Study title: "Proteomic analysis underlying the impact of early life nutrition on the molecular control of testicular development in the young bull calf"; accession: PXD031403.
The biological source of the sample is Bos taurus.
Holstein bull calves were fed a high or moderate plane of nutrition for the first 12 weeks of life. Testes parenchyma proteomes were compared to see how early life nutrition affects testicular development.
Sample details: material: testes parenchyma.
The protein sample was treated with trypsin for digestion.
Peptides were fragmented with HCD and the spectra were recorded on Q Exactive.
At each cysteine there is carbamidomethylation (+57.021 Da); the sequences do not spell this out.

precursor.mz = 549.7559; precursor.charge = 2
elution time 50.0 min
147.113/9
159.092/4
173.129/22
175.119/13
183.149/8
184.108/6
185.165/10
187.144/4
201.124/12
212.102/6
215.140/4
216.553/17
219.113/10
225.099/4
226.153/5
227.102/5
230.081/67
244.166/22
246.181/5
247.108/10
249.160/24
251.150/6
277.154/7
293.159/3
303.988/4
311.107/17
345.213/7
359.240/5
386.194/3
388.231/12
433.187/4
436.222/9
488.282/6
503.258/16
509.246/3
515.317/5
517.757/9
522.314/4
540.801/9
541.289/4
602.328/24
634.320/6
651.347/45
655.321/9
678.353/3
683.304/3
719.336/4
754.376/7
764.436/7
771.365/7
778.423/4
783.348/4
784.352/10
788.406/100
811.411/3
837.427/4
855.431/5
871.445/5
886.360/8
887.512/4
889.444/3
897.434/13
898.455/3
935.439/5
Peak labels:
y1 +R: 175.119
y3 +NV: 388.231
y4 +D: 503.258
y5 +V: 602.328
y6 +W: 788.406
y7 +M[Oxidation]: 935.439
b2 +YM[Oxidation]: 311.107
y6-NH3^2+: 386.194
y7-CH4SO: 871.445
b2-CH4SO: 247.108
b3-CH4SO: 433.187
p-CH4SO^2+: 517.757
imm W: 159.092
Match: YM[Oxidation]WVDNVR - 99%
PTMs: oxidation on M2 | Molecular formula: C49H71N13O14S | Mass error: +0.8 ppm | Explained intensity: 32% | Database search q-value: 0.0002 | Taxon: Bos taurus | Neutral mass: 1097.497 Da